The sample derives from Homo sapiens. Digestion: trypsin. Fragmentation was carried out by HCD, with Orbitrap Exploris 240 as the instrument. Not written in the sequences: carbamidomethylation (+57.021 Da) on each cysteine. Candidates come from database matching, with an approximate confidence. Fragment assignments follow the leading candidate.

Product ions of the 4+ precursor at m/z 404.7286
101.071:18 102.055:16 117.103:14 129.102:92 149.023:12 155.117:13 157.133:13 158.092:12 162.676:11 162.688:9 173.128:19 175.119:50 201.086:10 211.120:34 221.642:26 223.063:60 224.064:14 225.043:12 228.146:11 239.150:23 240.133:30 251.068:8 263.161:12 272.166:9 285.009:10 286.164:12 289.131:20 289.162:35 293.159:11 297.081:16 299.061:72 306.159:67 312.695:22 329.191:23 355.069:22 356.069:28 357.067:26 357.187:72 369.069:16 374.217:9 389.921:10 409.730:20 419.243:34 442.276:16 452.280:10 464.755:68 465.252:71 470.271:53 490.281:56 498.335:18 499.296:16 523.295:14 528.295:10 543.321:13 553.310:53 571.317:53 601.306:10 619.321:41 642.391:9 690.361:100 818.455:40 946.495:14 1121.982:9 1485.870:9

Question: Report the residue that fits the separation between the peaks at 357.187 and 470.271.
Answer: The step is 113.084; leucine or isoleucine (L/I) has residue mass 113.084 and matches it.

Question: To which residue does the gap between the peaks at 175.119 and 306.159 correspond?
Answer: The gap amounts to 131.040; the matching residue is methionine (M) at residue mass 131.040.

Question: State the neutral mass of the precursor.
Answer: A neutral mass of 1614.885 Da follows from (m/z − 1.00728) × 4.

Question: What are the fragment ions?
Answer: 175.119 y1, 306.159 y2, 419.243 y3, 490.281 y4, 619.321 y5, 690.361 y6, 818.455 y7, 409.730 y7^2, 523.295 y9^2, 228.146 b2, 357.187 b3, 470.271 b4, 571.317 b5, 286.164 b5^2, 499.296 b9^2, 158.092 y1-17, 289.131 y2-17, 601.306 y5-18, 464.755 y8-18^2, 465.252 y8-17^2, 211.120 b2-17, 553.310 b5-18, 329.191 a3, 442.276 a4, 543.321 a5, 201.086 internal-AE, 101.071 imm(Q), 102.055 imm(E)

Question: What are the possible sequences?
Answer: ARELTVQKAEALMR
Chance of being right: 0.99
Also possible: none

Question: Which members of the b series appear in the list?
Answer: b2, b3, b4, b5 and b9.

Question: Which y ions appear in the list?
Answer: y1, y2, y3, y4, y5, y6, y7 and y9.